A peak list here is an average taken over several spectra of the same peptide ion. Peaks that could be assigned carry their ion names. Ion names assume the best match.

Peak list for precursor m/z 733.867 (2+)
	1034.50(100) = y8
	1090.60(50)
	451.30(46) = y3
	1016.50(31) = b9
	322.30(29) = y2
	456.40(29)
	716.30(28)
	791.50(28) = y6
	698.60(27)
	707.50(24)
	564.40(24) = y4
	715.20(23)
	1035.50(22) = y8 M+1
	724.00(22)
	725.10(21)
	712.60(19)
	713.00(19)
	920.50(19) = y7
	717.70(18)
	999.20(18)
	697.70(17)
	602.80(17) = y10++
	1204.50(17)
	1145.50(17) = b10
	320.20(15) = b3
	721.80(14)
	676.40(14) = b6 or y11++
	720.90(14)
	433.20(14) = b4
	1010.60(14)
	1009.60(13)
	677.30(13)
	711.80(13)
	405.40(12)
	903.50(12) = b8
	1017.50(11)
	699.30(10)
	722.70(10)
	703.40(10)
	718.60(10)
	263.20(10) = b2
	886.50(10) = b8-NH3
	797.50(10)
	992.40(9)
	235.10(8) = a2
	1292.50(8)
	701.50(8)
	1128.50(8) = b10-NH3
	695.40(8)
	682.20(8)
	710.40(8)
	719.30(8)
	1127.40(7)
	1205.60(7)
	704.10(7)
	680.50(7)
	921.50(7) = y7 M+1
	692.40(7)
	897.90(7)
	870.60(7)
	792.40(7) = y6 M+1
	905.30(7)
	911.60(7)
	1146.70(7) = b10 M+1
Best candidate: DFGINENLLEFR (99%)
Modified residues: none | Chemical formula: C66H99N17O21 | Explained intensity: 42% | Backbone bonds with an ion: 8 of 11 | Protein: Cleavage factor two protein 2 (cft2, O74740) | Species: Schizosaccharomyces pombe | Stretches of unproven order: D1-F2, N7-L8, F11-R12

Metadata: The origin of the sample is Schizosaccharomyces pombe. Fragmentation method: CID. Fragments were measured at unit resolution, so match them within 0.5 m/z.